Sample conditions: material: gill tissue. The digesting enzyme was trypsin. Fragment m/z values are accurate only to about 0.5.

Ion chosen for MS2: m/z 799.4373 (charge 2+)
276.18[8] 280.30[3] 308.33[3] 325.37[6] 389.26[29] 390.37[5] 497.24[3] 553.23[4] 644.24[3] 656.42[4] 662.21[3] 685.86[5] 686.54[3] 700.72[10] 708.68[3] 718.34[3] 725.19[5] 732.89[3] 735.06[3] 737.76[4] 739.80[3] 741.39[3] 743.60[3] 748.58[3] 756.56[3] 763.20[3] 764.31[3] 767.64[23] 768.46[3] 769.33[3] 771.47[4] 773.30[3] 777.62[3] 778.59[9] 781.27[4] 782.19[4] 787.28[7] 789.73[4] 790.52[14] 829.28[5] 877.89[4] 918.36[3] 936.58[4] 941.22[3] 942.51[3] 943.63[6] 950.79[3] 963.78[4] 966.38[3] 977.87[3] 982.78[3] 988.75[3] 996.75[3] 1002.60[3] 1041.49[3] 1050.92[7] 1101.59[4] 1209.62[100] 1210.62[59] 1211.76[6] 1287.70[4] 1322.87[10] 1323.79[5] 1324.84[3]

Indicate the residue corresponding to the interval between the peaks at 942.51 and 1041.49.
The observed gap, 98.98, agrees with the residue mass of valine (V), 99.07.

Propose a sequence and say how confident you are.
M(ox)KIPAVLEFYGVSK (almost certain)

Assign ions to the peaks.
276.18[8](b2) 280.30[3](n/a) 308.33[3](n/a) 325.37[6](n/a) 389.26[29](b3) 390.37[5](n/a) 497.24[3](n/a) 553.23[4](y5) 644.24[3](n/a) 656.42[4](b6) 662.21[3](n/a) 685.86[5](n/a) 686.54[3](n/a) 700.72[10](y6) 708.68[3](n/a) 718.34[3](n/a) 725.19[5](n/a) 732.89[3](n/a) 735.06[3](n/a) 737.76[4](n/a) 739.80[3](n/a) 741.39[3](n/a) 743.60[3](n/a) 748.58[3](n/a) 756.56[3](n/a) 763.20[3](n/a) 764.31[3](n/a) 767.64[23](n/a) 768.46[3](n/a) 769.33[3](n/a) 771.47[4](n/a) 773.30[3](n/a) 777.62[3](n/a) 778.59[9](n/a) 781.27[4](n/a) 782.19[4](n/a) 787.28[7](n/a) 789.73[4](n/a) 790.52[14](precursor-18^2+) 829.28[5](n/a) 877.89[4](n/a) 918.36[3](n/a) 936.58[4](n/a) 941.22[3](n/a) 942.51[3](y8) 943.63[6](n/a) 950.79[3](n/a) 963.78[4](n/a) 966.38[3](n/a) 977.87[3](n/a) 982.78[3](n/a) 988.75[3](n/a) 996.75[3](n/a) 1002.60[3](n/a) 1041.49[3](y9) 1050.92[7](n/a) 1101.59[4](n/a) 1209.62[100](y11) 1210.62[59](y11 iso1) 1211.76[6](n/a) 1287.70[4](n/a) 1322.87[10](y12) 1323.79[5](y12 iso1) 1324.84[3](n/a)

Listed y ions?
y5, y6, y8, y9, y11 and y12.

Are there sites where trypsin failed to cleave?
The chain stayed uncut after K2, which makes 1.